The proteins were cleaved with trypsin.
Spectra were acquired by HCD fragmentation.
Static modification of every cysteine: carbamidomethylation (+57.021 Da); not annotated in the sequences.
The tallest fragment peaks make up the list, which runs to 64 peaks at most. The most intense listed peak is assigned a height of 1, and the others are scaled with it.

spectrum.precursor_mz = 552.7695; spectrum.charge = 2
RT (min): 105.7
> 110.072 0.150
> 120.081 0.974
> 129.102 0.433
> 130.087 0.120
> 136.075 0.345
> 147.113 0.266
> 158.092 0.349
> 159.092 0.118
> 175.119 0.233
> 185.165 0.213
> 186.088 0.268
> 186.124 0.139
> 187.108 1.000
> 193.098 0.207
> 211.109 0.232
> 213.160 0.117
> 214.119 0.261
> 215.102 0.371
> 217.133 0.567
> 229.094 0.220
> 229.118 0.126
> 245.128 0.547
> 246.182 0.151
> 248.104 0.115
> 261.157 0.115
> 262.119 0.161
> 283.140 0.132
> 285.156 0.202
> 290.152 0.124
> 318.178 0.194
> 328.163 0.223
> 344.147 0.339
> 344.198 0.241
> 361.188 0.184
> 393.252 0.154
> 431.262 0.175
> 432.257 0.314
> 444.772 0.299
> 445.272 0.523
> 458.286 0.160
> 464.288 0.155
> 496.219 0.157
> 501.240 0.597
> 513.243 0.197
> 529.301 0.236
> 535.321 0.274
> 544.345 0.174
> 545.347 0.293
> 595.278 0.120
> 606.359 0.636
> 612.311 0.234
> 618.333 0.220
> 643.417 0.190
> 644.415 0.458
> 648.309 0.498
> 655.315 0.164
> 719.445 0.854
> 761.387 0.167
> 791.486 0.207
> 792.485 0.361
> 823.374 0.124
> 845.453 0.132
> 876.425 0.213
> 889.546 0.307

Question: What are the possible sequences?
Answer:
1) [Acetyl]-SVDLFPNDR - almost certain, 99%

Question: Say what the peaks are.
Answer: 120.08: Imm-F | 158.09: y1-NH3 | 175.12: y1 | 211.11: b2-H2O | 229.12: b2 | 290.15: y2 | 344.15: b3 | 501.24: y4 | 648.31: y5 | 761.39: y6 | 876.43: y7

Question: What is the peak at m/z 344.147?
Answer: m/z: 344.147 | Ion: b3 | Description: the first 3 residues (SVD), charge 1+

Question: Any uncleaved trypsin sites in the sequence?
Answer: Zero missed sites.

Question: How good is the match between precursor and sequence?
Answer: m/z calculated: 552.7696. Resulting error: -0.3 ppm.